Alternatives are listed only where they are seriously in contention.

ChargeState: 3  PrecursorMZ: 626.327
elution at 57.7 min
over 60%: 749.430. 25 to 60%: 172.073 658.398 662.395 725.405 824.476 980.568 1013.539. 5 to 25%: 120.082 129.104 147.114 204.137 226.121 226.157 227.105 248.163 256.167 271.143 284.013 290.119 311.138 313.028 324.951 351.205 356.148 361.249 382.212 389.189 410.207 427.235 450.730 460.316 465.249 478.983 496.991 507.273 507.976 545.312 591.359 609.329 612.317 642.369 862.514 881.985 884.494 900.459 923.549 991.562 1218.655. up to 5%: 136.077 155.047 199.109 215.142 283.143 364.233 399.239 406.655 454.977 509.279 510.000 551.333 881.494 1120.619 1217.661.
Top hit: (pyro)-QTKTFAPEEISAMVLTK [high]
Molecular formula: C84H137N19O27S | Theoretical neutral mass: 1875.9652 Da | Matched intensity: 33% | Backbone bonds with an ion: 10 of 16 | Neutral mass: 1875.959 Da
Annotated peaks: 120.082: imm. F; 129.104: y1-H2O; 147.114: y1; 248.163: y2; 290.119: internal SAM; 356.148: internal PEE; 361.249: y3; 389.189: internal SAMV; 460.316: y4; 591.359: y5; 609.329: y11²⁺; 662.395: y6; 749.430: y7; 862.514: y8; 991.562: y9; 1217.661: y11

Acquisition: Derived from Homo sapiens. The data were collected using HCD fragmentation.